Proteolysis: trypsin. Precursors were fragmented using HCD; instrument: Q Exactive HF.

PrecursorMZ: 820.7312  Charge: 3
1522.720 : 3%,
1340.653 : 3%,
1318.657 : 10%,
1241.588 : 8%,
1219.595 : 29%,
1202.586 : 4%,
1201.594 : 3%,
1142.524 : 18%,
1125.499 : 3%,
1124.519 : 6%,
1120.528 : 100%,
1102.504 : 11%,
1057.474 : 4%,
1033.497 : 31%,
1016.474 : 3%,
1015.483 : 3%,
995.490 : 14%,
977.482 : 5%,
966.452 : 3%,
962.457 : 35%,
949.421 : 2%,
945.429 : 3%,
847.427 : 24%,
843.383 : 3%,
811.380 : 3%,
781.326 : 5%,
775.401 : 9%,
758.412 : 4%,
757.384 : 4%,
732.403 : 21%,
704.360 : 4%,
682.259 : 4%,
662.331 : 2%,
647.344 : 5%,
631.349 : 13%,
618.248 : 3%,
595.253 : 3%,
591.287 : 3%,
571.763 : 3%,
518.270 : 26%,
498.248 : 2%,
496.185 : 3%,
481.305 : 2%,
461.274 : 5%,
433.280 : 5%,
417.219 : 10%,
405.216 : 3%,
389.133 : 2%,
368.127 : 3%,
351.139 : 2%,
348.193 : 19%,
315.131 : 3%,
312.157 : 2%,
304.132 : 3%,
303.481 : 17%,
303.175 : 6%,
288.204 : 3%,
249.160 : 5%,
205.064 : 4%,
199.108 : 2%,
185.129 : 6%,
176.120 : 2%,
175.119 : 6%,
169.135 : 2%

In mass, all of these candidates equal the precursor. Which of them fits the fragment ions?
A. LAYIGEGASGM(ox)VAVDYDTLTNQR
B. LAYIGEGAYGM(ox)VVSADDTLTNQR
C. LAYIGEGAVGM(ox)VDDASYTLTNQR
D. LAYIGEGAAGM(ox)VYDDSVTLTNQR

B: LAYIGEGAYGM(ox)VVSADDTLTNQR.

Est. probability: 99%
Peaks accounted for: y1 175.119, y2 303.175, y3 417.219, y4 518.270, y5 631.349, y6 732.403, y7 847.427, y8 962.457, y9 1033.497, y10 1120.528, y11 1219.595, y12 1318.657, y14 1522.720, b2 185.129, b3 348.193, b4 461.274, b6 647.344, b7 704.360, b8 775.401, b10 995.490, b11 1142.524, b12 1241.588, b13 1340.653, y8-17 945.429, y9-18 1015.483, y9-17 1016.474, y10-18 1102.504, y11-18 1201.594, b8-18 757.384, b10-18 977.482, b11-18 1124.519, a4 433.280, int(GM(ox)) 205.064, int(GM(ox)V) 304.132, int(GEGA) 315.131, int(YGM(ox)) 368.127, int(SADD) 389.133, int(AYIG) 405.216